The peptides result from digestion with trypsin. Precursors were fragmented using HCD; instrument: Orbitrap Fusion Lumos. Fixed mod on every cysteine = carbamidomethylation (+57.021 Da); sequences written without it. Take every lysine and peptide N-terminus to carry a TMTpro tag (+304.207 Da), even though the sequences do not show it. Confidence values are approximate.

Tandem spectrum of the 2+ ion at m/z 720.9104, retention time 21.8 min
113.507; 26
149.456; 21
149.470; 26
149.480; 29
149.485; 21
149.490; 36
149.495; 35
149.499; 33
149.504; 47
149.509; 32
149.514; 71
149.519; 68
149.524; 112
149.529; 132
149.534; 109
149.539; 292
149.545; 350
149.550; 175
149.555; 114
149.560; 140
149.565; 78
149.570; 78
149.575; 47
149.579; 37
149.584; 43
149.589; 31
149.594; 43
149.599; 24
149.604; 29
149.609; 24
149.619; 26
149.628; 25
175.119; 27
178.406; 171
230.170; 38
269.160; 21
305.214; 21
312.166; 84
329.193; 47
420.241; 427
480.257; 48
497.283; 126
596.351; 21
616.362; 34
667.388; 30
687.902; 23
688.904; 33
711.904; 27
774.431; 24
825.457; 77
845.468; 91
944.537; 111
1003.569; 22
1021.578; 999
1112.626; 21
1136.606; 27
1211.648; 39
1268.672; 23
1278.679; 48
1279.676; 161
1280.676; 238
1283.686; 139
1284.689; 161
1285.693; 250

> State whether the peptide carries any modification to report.
No modifications to list.

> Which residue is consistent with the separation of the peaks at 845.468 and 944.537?
Here the gap is 99.069, a match for valine (V) with its residue mass of 99.068.

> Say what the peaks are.
y1 at 175.119; y3 at 329.193; y5 at 497.283; y6 at 596.351; y7 at 667.388; y9 at 825.457; y11 at 1021.578; b1 at 420.241; b3 at 616.362; b5 at 774.431; b6 at 845.468; b7 at 944.537; b9 at 1112.626; y3-17 at 312.166; y5-17 at 480.257; y11-18 at 1003.569; precursor-18(2+) at 711.904; cleaved tag at 305.214

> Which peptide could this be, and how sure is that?
DPVSAAVPAPGR, secure, 99%

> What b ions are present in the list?
b1, b3, b5, b6, b7 and b9.

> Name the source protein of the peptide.
Rho GTPase-activating protein 17 (ARHGAP17, Q68EM7), residues 581 to 592.

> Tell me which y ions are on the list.
y1, y3, y5, y6, y7, y9 and y11.

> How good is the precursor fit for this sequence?
theoretical_mz=720.9101; error=+0.4 ppm.